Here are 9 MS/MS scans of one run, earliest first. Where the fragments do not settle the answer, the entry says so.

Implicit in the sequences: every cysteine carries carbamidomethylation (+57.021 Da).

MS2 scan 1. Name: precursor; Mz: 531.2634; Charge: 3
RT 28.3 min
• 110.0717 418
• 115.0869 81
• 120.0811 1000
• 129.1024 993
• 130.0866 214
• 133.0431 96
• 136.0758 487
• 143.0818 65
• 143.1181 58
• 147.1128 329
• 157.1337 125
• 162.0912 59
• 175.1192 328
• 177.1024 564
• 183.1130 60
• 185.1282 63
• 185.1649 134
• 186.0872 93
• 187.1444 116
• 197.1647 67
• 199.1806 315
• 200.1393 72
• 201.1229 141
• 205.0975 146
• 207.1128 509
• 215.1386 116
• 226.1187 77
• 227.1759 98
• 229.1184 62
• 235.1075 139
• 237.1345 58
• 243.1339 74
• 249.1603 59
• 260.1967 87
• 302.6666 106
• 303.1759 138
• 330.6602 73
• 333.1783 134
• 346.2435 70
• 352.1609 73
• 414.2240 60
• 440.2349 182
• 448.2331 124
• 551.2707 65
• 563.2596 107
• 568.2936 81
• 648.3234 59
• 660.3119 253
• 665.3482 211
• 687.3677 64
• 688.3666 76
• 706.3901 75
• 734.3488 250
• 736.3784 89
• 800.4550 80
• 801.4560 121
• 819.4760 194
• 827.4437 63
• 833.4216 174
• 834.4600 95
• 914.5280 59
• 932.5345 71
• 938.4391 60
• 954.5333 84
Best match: GFANSCFNYALAKK with an M+1 precursor
P(correct): 0.45
Other candidates: YLGREDVVPDLCR [0.25]
The fragments do not clearly separate these candidates.
Ions assigned under the best match: imm F at 120.0811, y1-H2O at 129.1024, a2 at 177.1024, imm Y at 136.0758, y1 at 147.1128, y1-NH3 at 130.0866, b2 at 205.0975, imm C(cam) at 133.0431, y8 at 954.5333, y3 at 346.2435

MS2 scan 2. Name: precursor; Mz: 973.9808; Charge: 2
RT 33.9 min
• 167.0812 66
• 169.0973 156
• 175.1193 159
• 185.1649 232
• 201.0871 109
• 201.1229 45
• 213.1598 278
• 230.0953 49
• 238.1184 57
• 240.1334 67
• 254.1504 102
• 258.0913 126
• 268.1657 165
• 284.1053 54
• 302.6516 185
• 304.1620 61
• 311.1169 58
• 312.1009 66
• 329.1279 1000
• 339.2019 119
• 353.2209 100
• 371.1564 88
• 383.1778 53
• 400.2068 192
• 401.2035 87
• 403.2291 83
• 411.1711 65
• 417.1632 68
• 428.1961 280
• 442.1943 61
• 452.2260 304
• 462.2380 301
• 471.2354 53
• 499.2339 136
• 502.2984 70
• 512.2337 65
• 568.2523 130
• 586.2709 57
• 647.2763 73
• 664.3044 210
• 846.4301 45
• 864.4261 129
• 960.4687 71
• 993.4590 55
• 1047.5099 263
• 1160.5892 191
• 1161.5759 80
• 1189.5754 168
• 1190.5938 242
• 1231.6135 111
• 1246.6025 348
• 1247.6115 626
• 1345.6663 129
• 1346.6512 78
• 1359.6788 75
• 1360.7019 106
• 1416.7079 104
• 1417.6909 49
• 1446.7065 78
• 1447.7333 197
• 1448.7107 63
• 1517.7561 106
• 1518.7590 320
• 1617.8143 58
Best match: AETDLANALSNTQDVVER with an M+1 precursor
P(correct): 0.99
Other candidates: none close
Modified residues: none
Ions assigned: y9 at 1047.5099, y10 at 1160.5892, y1 at 175.1193, y16-H2O²⁺ at 864.4261, y12 at 1345.6663, y11 at 1231.6135, b2 at 201.0871, y13 at 1416.7079, y3 at 403.2291, y8 at 960.4687, y4 at 502.2984, b4 at 417.1632, b5-H2O at 512.2337, y2 at 304.1620, y7 at 846.4301

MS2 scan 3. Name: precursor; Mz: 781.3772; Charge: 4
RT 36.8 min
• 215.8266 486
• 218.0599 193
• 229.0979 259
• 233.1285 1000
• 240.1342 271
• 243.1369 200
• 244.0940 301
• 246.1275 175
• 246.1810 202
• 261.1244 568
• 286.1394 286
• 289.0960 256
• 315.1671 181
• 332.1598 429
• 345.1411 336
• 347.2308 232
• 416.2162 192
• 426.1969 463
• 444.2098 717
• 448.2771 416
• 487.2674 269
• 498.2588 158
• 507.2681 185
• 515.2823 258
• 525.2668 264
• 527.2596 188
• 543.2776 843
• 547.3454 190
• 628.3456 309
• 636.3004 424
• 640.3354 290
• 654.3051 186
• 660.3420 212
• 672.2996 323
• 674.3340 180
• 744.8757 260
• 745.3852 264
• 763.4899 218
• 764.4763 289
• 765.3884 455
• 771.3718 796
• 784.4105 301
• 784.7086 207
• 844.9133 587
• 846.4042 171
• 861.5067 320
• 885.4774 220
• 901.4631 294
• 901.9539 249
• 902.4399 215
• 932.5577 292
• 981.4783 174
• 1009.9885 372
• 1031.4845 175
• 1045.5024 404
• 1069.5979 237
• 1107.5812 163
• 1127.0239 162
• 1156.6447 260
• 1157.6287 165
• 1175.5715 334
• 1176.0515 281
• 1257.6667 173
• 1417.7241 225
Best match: VTGADVPMPYAGCLEAACTSHASNIVTTVK with an M+2 precursor
P(correct): 0.99
Other candidates: none close
Modified residues: only the fixed ones
Ions assigned: PY-CO internal at 233.1285, b6 at 543.2776, b8 at 771.3718, b5 at 444.2098, y16²⁺ at 844.9133, PY internal at 261.1244, b5-H2O at 426.1969, PYA internal at 332.1598, y4 at 448.2771, y20²⁺ at 1045.5024, y19²⁺ at 1009.9885, TGAD internal at 345.1411, y22²⁺ at 1175.5715, y8 at 861.5067, GAD internal at 244.0940, y17²⁺ at 901.4631, y9 at 932.5577, b7 at 640.3354, ADV internal at 286.1394, b3-H2O at 240.1342, b6-H2O at 525.2668, y11 at 1156.6447, y14²⁺ at 744.8757, a6 at 515.2823, AGC internal at 289.0960, y10 at 1069.5979, y3 at 347.2308, y13 at 1417.7241, y2 at 246.1810, GC internal at 218.0599, a5 at 416.2162, y5 at 547.3454, SNI internal at 315.1671, b10 at 1031.4845, y18²⁺ at 981.4783, y12 at 1257.6667, y21²⁺ at 1127.0239

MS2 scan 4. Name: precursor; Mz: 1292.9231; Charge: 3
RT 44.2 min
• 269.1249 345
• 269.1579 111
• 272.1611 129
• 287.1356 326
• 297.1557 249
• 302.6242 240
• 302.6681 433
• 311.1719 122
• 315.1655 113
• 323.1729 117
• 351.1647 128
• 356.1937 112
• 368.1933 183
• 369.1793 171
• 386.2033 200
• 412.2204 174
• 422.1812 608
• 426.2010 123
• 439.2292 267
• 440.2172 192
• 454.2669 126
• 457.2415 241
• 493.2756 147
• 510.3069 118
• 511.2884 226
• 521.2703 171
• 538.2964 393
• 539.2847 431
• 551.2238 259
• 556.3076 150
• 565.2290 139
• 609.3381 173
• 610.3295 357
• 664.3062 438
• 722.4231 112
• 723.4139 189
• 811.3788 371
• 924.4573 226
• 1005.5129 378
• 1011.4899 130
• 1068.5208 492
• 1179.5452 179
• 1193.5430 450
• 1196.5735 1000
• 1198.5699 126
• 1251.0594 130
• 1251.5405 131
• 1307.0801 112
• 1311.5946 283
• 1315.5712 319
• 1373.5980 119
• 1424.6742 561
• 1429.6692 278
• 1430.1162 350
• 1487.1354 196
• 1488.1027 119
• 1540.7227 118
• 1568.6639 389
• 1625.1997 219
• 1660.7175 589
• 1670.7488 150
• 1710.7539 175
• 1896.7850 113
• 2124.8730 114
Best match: GIANTVALYDIDEDRCNGEVMDLDQGSLFLESCR with an M+1 precursor
P(correct): 0.99
Other candidates: none close
Modified residues: only the fixed ones
Ions assigned: y10 at 1196.5735, y3 at 422.1812, y28²⁺ at 1660.7175, y12 at 1424.6742, y9 at 1068.5208, y20²⁺ at 1193.5430, y5 at 664.3062, b6-NH3 at 539.2847, b6-H2O at 538.2964, y26²⁺ at 1568.6639, y6 at 811.3788, b7-NH3 at 610.3295, ANT-H2O internal at 269.1249, ANT internal at 287.1356, y22²⁺ at 1315.5712, y11 at 1311.5946, b5-H2O at 439.2292, y4 at 551.2238, NTV-H2O internal at 297.1557, b5 at 457.2415, y7 at 924.4573, y27²⁺ at 1625.1997, ANTV internal at 386.2033, y25²⁺ at 1487.1354, b5-NH3 at 440.2172, b8-NH3 at 723.4139, y10-NH3 at 1179.5452, b7-H2O at 609.3381, y14 at 1670.7488, b6 at 556.3076, y8 at 1011.4899, y21²⁺ at 1251.0594, TVA internal at 272.1611, NTV internal at 315.1655, b4 at 356.1937, b8-H2O at 722.4231

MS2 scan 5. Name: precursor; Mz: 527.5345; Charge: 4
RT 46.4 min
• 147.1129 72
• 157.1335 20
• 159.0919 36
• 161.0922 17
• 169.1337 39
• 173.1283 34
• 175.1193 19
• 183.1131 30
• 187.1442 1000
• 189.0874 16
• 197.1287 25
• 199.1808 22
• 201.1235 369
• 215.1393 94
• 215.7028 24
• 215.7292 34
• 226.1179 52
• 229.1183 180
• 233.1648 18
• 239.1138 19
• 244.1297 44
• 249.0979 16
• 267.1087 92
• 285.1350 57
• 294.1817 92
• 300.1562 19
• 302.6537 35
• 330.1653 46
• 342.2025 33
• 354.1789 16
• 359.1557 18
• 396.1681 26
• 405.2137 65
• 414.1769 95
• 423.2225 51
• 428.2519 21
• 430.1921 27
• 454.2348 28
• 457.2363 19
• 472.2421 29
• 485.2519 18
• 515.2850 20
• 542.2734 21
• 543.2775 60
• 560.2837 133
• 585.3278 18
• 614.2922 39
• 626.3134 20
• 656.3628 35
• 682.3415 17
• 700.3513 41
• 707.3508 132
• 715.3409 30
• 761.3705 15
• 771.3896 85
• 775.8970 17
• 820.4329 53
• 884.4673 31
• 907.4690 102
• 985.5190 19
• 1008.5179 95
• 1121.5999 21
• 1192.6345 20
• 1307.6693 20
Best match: TIDLLDKDALTSLFHEFK with an M+1 precursor
P(correct): 0.99
Other candidates: none close
Modified residues: none
Ions assigned: a2 at 187.1442, SL internal at 201.1235, ID internal at 229.1183, y4 at 560.2837, y5 at 707.3508, y7 at 907.4690, FHE internal at 414.1769, y8 at 1008.5179, b2 at 215.1393, y2 at 294.1817, HE internal at 267.1087, y1 at 147.1129, y3-H2O at 405.2137, y4-H2O iso1 at 543.2775, FH internal at 285.1350, y6 at 820.4329, y3 at 423.2225, b3 at 330.1653, DK internal at 244.1297, SL-CO internal at 173.1283, IDL internal at 342.2025, SL-H2O internal at 183.1131, LDKD internal at 472.2421, y7²⁺ at 454.2348, DKDA internal at 430.1921, FHE-H2O internal at 396.1681, b2-H2O at 197.1287, KDAL internal at 428.2519, y9 at 1121.5999, y4-H2O at 542.2734, y10 at 1192.6345, y11 at 1307.6693, DAL internal at 300.1562, HE-CO internal at 239.1138, b9 at 985.5190, DKD internal at 359.1557, SLFH internal at 485.2519, TS-CO internal at 161.0922, y13²⁺ at 775.8970, HE-H2O internal at 249.0979, TS internal at 189.0874, y5²⁺ at 354.1789

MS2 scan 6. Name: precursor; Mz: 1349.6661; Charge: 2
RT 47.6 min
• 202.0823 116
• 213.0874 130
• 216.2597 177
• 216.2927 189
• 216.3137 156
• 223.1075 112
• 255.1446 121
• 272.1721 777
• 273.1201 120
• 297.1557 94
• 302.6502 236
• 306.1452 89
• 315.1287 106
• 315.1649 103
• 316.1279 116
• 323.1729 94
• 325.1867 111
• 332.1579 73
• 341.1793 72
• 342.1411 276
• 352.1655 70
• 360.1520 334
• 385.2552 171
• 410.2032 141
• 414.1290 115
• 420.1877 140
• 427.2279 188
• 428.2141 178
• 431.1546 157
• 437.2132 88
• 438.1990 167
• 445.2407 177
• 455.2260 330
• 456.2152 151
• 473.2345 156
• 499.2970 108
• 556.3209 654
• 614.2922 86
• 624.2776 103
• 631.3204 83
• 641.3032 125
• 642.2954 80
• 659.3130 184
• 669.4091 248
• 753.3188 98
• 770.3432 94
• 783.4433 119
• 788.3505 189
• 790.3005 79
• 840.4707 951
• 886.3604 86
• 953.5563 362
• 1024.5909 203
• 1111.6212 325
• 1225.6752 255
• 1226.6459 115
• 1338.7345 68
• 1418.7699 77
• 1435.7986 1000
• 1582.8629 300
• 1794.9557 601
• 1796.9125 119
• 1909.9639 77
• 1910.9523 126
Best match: GTNSLWEDPDFPLNSAIGNIGNLPR with an M+1 precursor
P(correct): 0.99
Other candidates: none close
Modified residues: none
Ions assigned: y14 at 1435.7986, y8 at 840.4707, y2 at 272.1721, y5 at 556.3209, y17 at 1794.9557, y9 at 953.5563, b4 at 360.1520, b5-H2O at 455.2260, y11 at 1111.6212, y15 at 1582.8629, b4-H2O at 342.1411, y12 at 1225.6752, y6 at 669.4091, y10 at 1024.5909, b7 at 788.3505, b6 at 659.3130, a5 at 445.2407, y3 at 385.2552, WED internal at 431.1546, b5 at 473.2345, b5-NH3 at 456.2152, DP internal at 213.0874, y18 iso1 at 1910.9523, b6-H2O at 641.3032, y2-NH3 at 255.1446, b3 at 273.1201, y7 at 783.4433, NS internal at 202.0823, WE internal at 316.1279, PLN internal at 325.1867, y4 at 499.2970, NSL internal at 315.1649, b7-H2O at 770.3432, NSL-H2O internal at 297.1557, b8-NH3 at 886.3604, a6 at 631.3204, b6-NH3 at 642.2954, y14-NH3 at 1418.7699, y18 at 1909.9639, a4 at 332.1579, y13 at 1338.7345

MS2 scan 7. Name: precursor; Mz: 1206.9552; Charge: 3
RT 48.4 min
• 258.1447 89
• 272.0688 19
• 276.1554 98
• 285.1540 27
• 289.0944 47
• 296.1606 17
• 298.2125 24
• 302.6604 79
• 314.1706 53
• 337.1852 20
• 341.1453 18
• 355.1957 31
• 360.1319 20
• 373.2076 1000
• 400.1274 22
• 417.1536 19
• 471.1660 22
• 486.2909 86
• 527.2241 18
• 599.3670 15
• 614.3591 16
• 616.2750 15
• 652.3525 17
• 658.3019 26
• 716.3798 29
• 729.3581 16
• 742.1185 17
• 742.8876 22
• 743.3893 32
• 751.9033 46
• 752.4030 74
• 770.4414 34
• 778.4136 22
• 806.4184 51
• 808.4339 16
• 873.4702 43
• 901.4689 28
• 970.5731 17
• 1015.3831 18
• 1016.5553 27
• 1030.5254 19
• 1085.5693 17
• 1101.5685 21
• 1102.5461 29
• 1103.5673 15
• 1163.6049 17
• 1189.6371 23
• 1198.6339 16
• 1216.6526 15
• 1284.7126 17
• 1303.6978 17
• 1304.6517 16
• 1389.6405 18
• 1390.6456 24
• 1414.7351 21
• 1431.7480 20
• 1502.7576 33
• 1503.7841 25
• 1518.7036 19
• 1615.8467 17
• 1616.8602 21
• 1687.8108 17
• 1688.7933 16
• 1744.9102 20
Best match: EAILNGAHPISLSQAIELAGLQCQAEMGNLIPEK with an M+3 precursor
P(correct): 0.45
Other candidates: EAILNGAHPISLSQAIELAGLQ(deam)CQAEMGNLIPEK with an M+2 precursor [0.35]; EAILNGAHPISLSQAIELAGLQCQ(deam)AEMGNLIPEK with an M+2 precursor [0.15]
Either deamidation, or the instrument picked a heavier isotope.
Ions assigned under the best match: y3 at 373.2076, y2 at 276.1554, y2-H2O at 258.1447, y4 at 486.2909, b15²⁺ iso1 at 752.4030, b3 at 314.1706, b8 at 806.4184, QC internal at 289.0944, b15²⁺ at 751.9033, y7 at 770.4414, b15-NH3²⁺ at 743.3893, y3-H2O at 355.1957, b14²⁺ at 716.3798, y8 at 901.4689, LNG internal at 285.1540, b10 at 1016.5553, y12 iso1 at 1390.6456, AIL internal at 298.2125, b15-H2O²⁺ at 742.8876, a8 at 778.4136, y10 at 1101.5685, b14-NH3 at 1414.7351, CQA internal at 360.1319, b17 at 1744.9102, b14 at 1431.7480, QCQ internal at 417.1536, y9 at 1030.5254, y12 at 1389.6405, b13 at 1303.6978, y15 at 1687.8108, b13²⁺ at 652.3525, b11-H2O at 1085.5693, b3-H2O at 296.1606, b12-H2O at 1198.6339, b16²⁺ at 808.4339, b11 at 1103.5673, b12 at 1216.6526, y5 at 599.3670

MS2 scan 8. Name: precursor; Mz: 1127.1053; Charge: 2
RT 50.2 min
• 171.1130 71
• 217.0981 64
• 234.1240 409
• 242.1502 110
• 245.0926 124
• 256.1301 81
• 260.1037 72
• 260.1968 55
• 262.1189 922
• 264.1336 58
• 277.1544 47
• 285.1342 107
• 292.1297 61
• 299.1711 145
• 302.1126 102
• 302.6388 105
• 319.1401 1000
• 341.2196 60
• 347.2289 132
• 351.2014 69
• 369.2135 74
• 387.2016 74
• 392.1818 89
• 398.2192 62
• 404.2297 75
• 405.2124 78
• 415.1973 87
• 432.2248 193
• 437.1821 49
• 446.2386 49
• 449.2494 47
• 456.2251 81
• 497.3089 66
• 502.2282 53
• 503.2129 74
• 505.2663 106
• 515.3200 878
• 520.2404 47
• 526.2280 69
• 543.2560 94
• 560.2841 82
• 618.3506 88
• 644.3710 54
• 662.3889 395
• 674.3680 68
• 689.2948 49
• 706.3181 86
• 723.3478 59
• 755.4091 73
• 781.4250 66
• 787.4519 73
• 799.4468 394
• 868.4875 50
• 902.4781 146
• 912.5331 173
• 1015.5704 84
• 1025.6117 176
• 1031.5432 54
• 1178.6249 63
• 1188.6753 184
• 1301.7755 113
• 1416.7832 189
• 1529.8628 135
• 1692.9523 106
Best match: NFGLQYLDLYLIHFPASLK with an M+1 precursor
P(correct): 0.99
Other candidates: none close
Modified residues: none
Ions assigned: b3 at 319.1401, b2 at 262.1189, y5 at 515.3200, a2 at 234.1240, y6 at 662.3889, y7 at 799.4468, b4 at 432.2248, y12 at 1416.7832, y10 at 1188.6753, y9 at 1025.6117, y8 at 912.5331, GLQ internal at 299.1711, y13 at 1529.8628, y3 at 347.2289, b2-NH3 at 245.0926, y11 at 1301.7755, LQ internal at 242.1502, HF internal at 285.1342, y14 at 1692.9523, YLDL internal at 505.2663, b3-NH3 at 302.1126, b5-NH3 at 543.2560, YLD internal at 392.1818, b4-NH3 at 415.1973, b6-NH3 at 706.3181, b5 at 560.2841, PAS internal at 256.1301, LQY internal at 405.2124, a4 at 404.2297, PASL internal at 369.2135, GL internal at 171.1130, y5-H2O at 497.3089, IHF internal at 398.2192, QY internal at 292.1297, b6 at 723.3478, QY-CO internal at 264.1336, y2 at 260.1968, y6-H2O at 644.3710, FGLQ internal at 446.2386, YL internal at 277.1544, QYLD internal at 520.2404

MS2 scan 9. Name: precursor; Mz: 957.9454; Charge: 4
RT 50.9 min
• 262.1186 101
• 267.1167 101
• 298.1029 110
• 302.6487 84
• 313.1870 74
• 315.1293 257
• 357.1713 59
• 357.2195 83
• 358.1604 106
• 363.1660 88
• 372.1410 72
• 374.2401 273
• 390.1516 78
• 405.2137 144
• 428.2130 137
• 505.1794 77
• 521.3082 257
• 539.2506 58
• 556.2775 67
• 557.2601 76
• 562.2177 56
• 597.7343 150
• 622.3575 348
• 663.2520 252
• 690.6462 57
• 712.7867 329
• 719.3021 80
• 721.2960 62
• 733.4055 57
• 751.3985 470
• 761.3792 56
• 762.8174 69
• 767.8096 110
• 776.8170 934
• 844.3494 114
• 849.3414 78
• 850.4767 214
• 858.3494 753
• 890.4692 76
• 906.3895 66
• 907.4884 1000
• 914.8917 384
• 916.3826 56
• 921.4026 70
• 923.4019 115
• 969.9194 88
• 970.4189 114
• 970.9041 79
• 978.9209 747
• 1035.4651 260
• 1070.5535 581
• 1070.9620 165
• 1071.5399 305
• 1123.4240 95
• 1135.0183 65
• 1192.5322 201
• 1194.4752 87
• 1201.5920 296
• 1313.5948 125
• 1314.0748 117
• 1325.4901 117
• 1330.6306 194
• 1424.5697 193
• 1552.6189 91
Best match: DHHDMSREDAMVQYLQIAQDLEMYGVETFNIK with an M+2 precursor
P(correct): 0.99
Other candidates: none close
Modified residues: none
Ions assigned: y8 at 907.4884, b13²⁺ at 776.8170, b14²⁺ at 858.3494, b16²⁺ at 978.9209, y9 at 1070.5535, y6 at 751.3985, b15²⁺ at 914.8917, y5 at 622.3575, b12²⁺ at 712.7867, y10 at 1201.5920, y3 at 374.2401, b17²⁺ at 1035.4651, y4 at 521.3082, AQD internal at 315.1293, b11²⁺ at 663.2520, y7 at 850.4767, b20²⁺ at 1192.5322, y11 at 1330.6306, b12 at 1424.5697, b10²⁺ at 597.7343, QYL internal at 405.2137, IAQD internal at 428.2130, b22²⁺ at 1313.5948, b11 at 1325.4901, b16-NH3²⁺ at 970.4189, b13-H2O²⁺ at 767.8096, DLE internal at 358.1604, FN internal at 262.1186, b9 at 1123.4240, b13 at 1552.6189, TFN internal at 363.1660, b16-H2O²⁺ at 969.9194, b14-H2O²⁺ at 849.3414, b3 at 390.1516, b4 at 505.1794, y8-NH3 at 890.4692, QIA internal at 313.1870, b3-H2O at 372.1410, b15-NH3²⁺ at 906.3895, b19²⁺ at 1135.0183, b17³⁺ at 690.6462, b9²⁺ at 562.2177

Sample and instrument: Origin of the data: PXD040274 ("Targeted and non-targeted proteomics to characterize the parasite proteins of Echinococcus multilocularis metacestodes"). The sample was prepared from Echinococcus multilocularis. The sample: material: metacestode vesicle tissue; method: nanoLC C18, Q Exactive, data-dependent label-free. Protein digestion was performed with trypsin. Precursors were fragmented using HCD.